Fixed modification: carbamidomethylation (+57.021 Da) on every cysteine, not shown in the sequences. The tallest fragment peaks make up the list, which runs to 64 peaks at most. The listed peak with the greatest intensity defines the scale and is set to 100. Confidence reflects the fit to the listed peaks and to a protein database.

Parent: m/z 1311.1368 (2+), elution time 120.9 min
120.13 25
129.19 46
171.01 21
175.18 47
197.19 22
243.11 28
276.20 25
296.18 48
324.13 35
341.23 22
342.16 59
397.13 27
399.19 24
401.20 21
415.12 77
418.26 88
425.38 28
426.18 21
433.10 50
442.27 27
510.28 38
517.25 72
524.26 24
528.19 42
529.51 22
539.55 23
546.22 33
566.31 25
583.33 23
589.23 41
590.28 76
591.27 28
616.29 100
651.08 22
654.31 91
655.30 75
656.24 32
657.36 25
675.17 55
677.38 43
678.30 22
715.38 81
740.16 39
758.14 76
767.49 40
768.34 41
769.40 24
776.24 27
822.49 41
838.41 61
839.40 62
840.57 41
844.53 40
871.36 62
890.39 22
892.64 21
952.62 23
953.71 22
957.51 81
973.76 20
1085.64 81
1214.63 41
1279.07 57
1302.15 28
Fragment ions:
y1: 175.18
y3-NH3: 401.20
b3-H2O: 415.12
y3: 418.26
b3: 433.10
y4: 517.25
b4-H2O: 528.19
b4: 546.22
y5: 616.29
b5: 675.17
y6: 715.38
b6: 776.24
y7: 844.53
b7-H2O: 871.36
y8: 957.51
y9: 1085.64
y10: 1214.63
precursor-H2O^2: 1302.15
Best match: (+42.01)-ECTLETLEEM(+15.99)LEKLEVVVNER
Est. probability: 85%
Lower-ranked matches: none of these - 15%
Molecular formula: C110H185N27O42S2; Monoisotopic mass: 2620.2612 Da; Cleavages seen: 13 of 20; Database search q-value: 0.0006; Measured neutral mass: 2620.259 Da

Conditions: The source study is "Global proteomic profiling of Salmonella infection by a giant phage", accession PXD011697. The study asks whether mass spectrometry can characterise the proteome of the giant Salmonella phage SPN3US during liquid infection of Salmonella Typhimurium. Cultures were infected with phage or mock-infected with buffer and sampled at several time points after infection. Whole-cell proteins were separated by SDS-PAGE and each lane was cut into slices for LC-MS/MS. Sample details: organism: Salmonella enterica serovar Typhimurium; material: cells; medium: M9CA medium with glucose. Proteins were cut into peptides with trypsin. MS instrument: Orbitrap Fusion Lumos. The fragment scans are low resolution (about ±0.5 m/z).